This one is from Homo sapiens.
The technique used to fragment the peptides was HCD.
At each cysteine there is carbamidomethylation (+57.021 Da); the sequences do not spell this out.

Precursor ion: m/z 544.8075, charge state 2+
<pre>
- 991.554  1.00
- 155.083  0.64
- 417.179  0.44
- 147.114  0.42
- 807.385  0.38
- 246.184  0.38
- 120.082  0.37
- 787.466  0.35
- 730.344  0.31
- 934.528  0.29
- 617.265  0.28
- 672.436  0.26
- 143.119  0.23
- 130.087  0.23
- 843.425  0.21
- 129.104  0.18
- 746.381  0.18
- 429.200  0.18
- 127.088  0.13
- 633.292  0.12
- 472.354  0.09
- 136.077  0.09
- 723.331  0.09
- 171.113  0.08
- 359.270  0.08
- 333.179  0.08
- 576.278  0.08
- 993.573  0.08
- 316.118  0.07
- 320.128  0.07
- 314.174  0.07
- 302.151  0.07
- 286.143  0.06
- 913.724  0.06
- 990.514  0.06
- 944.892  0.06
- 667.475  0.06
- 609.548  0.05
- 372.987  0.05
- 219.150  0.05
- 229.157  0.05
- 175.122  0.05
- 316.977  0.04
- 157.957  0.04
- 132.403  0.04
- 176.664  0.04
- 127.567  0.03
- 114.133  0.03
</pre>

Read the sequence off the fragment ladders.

The 2+ precursor at m/z 544.8075 corresponds to a neutral mass of 1087.600 Da.

For the y series, read from the C-terminus and start from water plus a proton (19.018):
y1 147.114: +128.096 = K
y2 246.184: +99.070 = V
y3 359.270: +113.086 = L/I
y4 472.354: +113.084 = L/I
y6 672.436: +200.082 = a mass that would fit A + E
y7 787.466: +115.030 = D
y8 934.528: +147.062 = F
y9 991.554: +57.026 = G
Spacing between the final y ion and MH+: 97.05 = P

Take a proton (1.007) as the start and read the b series from the N-terminus:
b2 155.083: +154.076 = a mass that would fit G + P
b3 302.151: +147.068 = F
b4 417.179: +115.028 = D
b6 617.265: +200.086 = a mass that would fit A + E
b7 730.344: +113.079 = L/I
b8 843.425: +113.081 = L/I
Whole peptide (MH+, less water) minus the last b ion: 227.17 = a mass that would fit K + V

Result: PGFD(200.086 Da)LLVK, incomplete where a mass is shown. I and L are not distinguished.

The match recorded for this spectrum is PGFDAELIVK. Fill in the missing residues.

AE weighs 200.080, for the gap of 200.086.
Total: 1087.591 Da calculated, 1087.600 Da from the precursor.

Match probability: 99%
Peak identities:
mz,ion
120.082,immonium F
127.088,a2
129.104,y1-H2O
130.087,y1-NH3
147.114,y1
155.083,b2
229.157,y2-NH3
246.184,y2
302.151,b3
314.174,internal-AEL
316.118,internal-DAE
320.128,internal-GFD
359.270,y3
417.179,b4
429.200,internal-DAEL
472.354,y4
617.265,b6
672.436,y6
730.344,b7
787.466,y7
843.425,b8
934.528,y8
991.554,y9